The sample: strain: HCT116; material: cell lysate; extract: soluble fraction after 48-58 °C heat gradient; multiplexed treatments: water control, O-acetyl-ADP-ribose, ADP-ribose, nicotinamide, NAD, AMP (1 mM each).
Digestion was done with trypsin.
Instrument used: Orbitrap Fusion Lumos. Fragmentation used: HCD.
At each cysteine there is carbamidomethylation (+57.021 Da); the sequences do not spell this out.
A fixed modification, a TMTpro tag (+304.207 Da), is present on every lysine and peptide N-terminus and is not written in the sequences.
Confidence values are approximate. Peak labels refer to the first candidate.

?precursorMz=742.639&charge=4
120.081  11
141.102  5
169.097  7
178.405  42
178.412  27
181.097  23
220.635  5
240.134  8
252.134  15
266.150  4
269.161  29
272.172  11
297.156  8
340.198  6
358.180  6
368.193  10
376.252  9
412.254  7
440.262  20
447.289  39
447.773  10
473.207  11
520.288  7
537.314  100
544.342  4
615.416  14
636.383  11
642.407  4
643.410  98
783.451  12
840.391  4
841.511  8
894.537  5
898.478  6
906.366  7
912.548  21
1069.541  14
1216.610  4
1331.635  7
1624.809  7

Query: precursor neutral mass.
In daltons, 2966.527, from (m/z − 1.00728) × 4.

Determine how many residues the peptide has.
Peptide length = 27 residues.

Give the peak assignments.
272.172 (y2), 440.262 (y4), 220.635 (y4^2+), 537.314 (y5), 269.161 (y5^2+), 636.383 (y6), 783.451 (y7), 898.478 (y8), 1069.541 (y10), 1216.610 (y11), 1331.635 (y12), 376.252 (b1), 447.289 (b2), 544.342 (b3), 643.410 (b4), 841.511 (b6), 912.548 (b7), 520.288 (y5-NH3), 1624.809 (y15-CH4SO), 894.537 (b7-H2O), 615.416 (a4), 141.102 (internal AP-CO), 169.097 (internal AP), 240.134 (internal APA), 266.150 (internal PPA), 297.156 (internal PAAG), 358.180 (internal PLM(+15.99)), 368.193 (internal PAAGA), 473.207 (internal PLM(+15.99)D), 120.081 (immonium F)

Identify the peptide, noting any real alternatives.
AAPVPTAPAAGAPLM(+15.99)DFGNDFVPPAPR
Confidence: 95%

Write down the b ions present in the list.
b1, b2, b3, b4, b6 and b7.

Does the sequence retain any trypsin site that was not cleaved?
There are none.

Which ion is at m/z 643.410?
The peak at m/z 643.410 comes from b4, that is, the first 4 residues (AAPV), charge 1+.

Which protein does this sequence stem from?
Reticulon-4 (RTN4, Q9NQC3), residues 65 to 91.